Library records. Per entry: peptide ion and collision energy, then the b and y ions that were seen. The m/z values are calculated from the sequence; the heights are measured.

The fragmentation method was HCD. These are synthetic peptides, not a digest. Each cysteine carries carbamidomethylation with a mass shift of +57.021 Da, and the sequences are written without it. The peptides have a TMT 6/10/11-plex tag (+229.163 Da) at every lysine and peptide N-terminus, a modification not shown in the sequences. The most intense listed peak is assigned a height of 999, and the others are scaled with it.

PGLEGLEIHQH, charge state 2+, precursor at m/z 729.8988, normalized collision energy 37
156.077 ... 370 (y1)
284.135 ... 150 (y2)
384.244 ... 80 (b2)
421.194 ... 170 (y3)
497.328 ... 100 (b3)
534.278 ... 50 (y4)
588.335 ... 200 (b9++)
626.371 ... 170 (b4)
652.364 ... 160 (b10++)
683.393 ... 200 (b5)
796.477 ... 240 (b6)
833.426 ... 20 (y7)
925.519 ... 999 (b7)
1038.603 ... 569 (b8)
1175.662 ... 90 (b9)
1303.721 ... 40 (b10)

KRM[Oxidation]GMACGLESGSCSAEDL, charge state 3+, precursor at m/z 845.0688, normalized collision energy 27
132.102 ... 428 (y1)
247.129 ... 999 (y2)
376.171 ... 285 (y3)
447.209 ... 143 (y4)
740.404 ... 285 (b9++)
804.925 ... 856 (b10++)
848.441 ... 285 (b11++)
876.952 ... 143 (b12++)
920.468 ... 571 (b13++)
1000.483 ... 143 (b14++)
1043.999 ... 285 (b15++)
1079.518 ... 428 (b16++)
1201.552 ... 143 (b18++)

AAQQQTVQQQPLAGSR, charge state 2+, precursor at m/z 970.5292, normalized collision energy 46
175.119 ... 350 (y1)
262.151 ... 50 (y2)
301.207 ... 999 (b1)
319.172 ... 90 (y3)
372.244 ... 669 (b2)
390.210 ... 160 (y4)
500.303 ... 609 (b3)
503.294 ... 40 (y5)
600.346 ... 380 (y6)
628.362 ... 350 (b4)
728.405 ... 130 (y7)
756.420 ... 280 (b5)
856.464 ... 50 (y8)
857.468 ... 210 (b6)
984.522 ... 50 (y9)
1083.591 ... 40 (y10)
1084.595 ... 90 (b8)

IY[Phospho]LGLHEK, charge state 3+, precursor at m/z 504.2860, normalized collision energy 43
321.692 ... 500 (y3++)
343.254 ... 300 (b1)
376.276 ... 599 (y1)
378.234 ... 10 (y4++)
406.745 ... 20 (y5++)
463.287 ... 20 (y6++)
503.770 ... 30 (b6++)
505.318 ... 999 (y2)
568.291 ... 10 (b7++)
584.802 ... 20 (y7++)
586.284 ... 380 (b2)
642.377 ... 220 (y3)
699.368 ... 200 (b3)
756.389 ... 589 (b4)
812.483 ... 60 (y5)
869.474 ... 200 (b5)
925.567 ... 10 (y6)

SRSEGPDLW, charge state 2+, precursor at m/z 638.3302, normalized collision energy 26
205.097 ... 67 (y1)
345.193 ... 33 (b4++)
479.743 ... 999 (b7++)
536.285 ... 166 (b8++)

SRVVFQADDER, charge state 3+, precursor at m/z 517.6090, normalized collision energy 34
175.119 ... 170 (y1)
237.155 ... 30 (b2++)
286.690 ... 10 (b3++)
304.162 ... 989 (y2)
336.224 ... 20 (b4++)
409.758 ... 30 (b5++)
419.188 ... 60 (y3)
473.787 ... 70 (b6++)
509.306 ... 40 (b7++)
534.215 ... 20 (y4)
566.819 ... 180 (b8++)
605.253 ... 50 (y5)
624.333 ... 999 (b9++)
688.854 ... 60 (b10++)
733.311 ... 20 (y6)
880.380 ... 20 (y7)

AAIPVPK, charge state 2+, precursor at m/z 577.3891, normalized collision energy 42
301.207 ... 260 (b1)
372.244 ... 729 (b2)
376.276 ... 90 (y1)
473.328 ... 999 (y2)
485.328 ... 390 (b3)
572.397 ... 30 (y3)
582.381 ... 40 (b4)
669.450 ... 190 (y4)
681.450 ... 60 (b5)
782.534 ... 10 (y5)

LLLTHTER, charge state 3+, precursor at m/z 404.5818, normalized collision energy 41
175.119 ... 659 (y1)
271.638 ... 80 (y4++)
304.162 ... 80 (y2)
343.254 ... 999 (b1)
404.268 ... 340 (b5++)
405.209 ... 340 (y3)
456.338 ... 659 (b2)
542.268 ... 130 (y4)
569.422 ... 150 (b3)
643.316 ... 60 (y5)
670.470 ... 20 (b4)
756.400 ... 10 (y6)

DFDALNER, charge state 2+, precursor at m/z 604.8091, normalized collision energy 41
175.119 ... 669 (y1)
304.162 ... 80 (y2)
345.197 ... 330 (b1)
418.204 ... 60 (y3)
492.266 ... 110 (b2)
531.289 ... 50 (y4)
602.326 ... 689 (y5)
607.292 ... 999 (b3)
678.330 ... 599 (b4)
717.353 ... 50 (y6)
791.414 ... 150 (b5)
864.421 ... 230 (y7)
905.457 ... 70 (b6)

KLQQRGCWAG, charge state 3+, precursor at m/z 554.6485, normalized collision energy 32
147.076 ... 772 (y2)
294.218 ... 999 (b1++)
333.156 ... 182 (y3)
350.760 ... 590 (b2++)
414.789 ... 636 (b3++)
478.818 ... 454 (b4++)
556.869 ... 272 (b5++)
585.380 ... 318 (b6++)
665.395 ... 636 (b7++)
706.309 ... 91 (y6)
758.435 ... 500 (b8++)
834.368 ... 136 (y7)
962.426 ... 136 (y8)
1075.510 ... 272 (y9)

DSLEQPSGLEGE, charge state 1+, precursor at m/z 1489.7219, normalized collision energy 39
148.060 ... 30 (y1)
205.082 ... 20 (y2)
345.197 ... 659 (b1)
432.229 ... 949 (b2)
545.313 ... 599 (b3)
674.356 ... 999 (b4)
688.315 ... 50 (y7)
802.414 ... 410 (b5)
899.467 ... 30 (b6)
986.499 ... 30 (b7)
1043.521 ... 40 (b8)

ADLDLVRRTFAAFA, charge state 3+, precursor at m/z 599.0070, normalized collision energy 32
237.123 ... 100 (y2)
416.234 ... 160 (b2)
506.803 ... 10 (b7++)
576.338 ... 999 (y10++)
584.854 ... 10 (b8++)
644.345 ... 420 (b4)
690.393 ... 210 (y12++)
757.429 ... 20 (b5)
779.949 ... 10 (b12++)
783.415 ... 20 (y7)

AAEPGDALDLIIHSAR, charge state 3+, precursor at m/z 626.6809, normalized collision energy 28
175.119 ... 80 (y1)
235.627 ... 130 (y4++)
246.156 ... 50 (y2)
292.169 ... 170 (y5++)
301.207 ... 30 (b1)
333.188 ... 310 (y3)
348.711 ... 110 (y6++)
372.244 ... 60 (b2)
405.253 ... 190 (y7++)
462.767 ... 100 (y8++)
470.247 ... 669 (y4)
501.287 ... 909 (b3)
519.309 ... 100 (y9++)
554.827 ... 90 (y10++)
583.331 ... 999 (y5)
598.340 ... 20 (b4)
612.341 ... 20 (y11++)
655.361 ... 90 (b5)
689.378 ... 40 (y13++)
696.415 ... 549 (y6)
770.388 ... 480 (b6)
773.427 ... 40 (b13++)
809.499 ... 220 (y7)
816.943 ... 20 (b14++)
841.425 ... 569 (b7)
924.526 ... 440 (y8)
954.509 ... 60 (b8)
1037.610 ... 80 (y9)
1069.536 ... 320 (b9)
1108.647 ... 20 (y10)
1182.620 ... 100 (b10)
1295.704 ... 30 (b11)
1408.788 ... 20 (b12)